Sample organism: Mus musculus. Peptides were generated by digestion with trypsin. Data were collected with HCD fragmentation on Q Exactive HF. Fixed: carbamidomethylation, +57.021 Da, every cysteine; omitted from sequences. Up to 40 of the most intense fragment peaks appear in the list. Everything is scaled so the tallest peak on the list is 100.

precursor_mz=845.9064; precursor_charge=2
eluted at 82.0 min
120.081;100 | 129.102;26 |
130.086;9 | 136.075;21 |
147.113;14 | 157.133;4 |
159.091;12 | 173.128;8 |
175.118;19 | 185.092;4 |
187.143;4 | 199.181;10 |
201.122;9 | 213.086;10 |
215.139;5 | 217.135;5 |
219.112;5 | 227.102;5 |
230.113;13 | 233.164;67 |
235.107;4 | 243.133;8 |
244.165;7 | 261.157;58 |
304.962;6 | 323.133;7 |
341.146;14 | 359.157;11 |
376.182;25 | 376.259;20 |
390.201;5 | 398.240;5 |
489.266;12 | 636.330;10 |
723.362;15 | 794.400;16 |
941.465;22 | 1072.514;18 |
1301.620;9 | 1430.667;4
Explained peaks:
120.08 → imm. F
233.16 → a2
261.16 → b2
129.10 → y1-H2O
376.18 → y3
941.47 → y8
1072.51 → y9
794.40 → y7
723.36 → y6
147.11 → y1
230.11 → int TQ
489.27 → y4
359.16 → y3-NH3
636.33 → y5
130.09 → y1-NH3
1301.62 → y11
243.13 → int LE
219.11 → int FA
215.14 → int LE-CO
390.20 → b3
1430.67 → b12
235.11 → int SF
Call: FLETQMFASFIDNK
Conf.: secure
Other possibilities: none close
Molecular formula: C78H115N17O23S | Calculated monoisotopic mass: 1689.8072 Da | Share of listed intensity explained: 73% | Protein match: DENN domain-containing protein 5A (Dennd5a, Q6PAL8) | Position in protein: 575-588 | Measured neutral mass: 1689.798 Da | Order not shown by the fragments: F1-L2, T4-Q5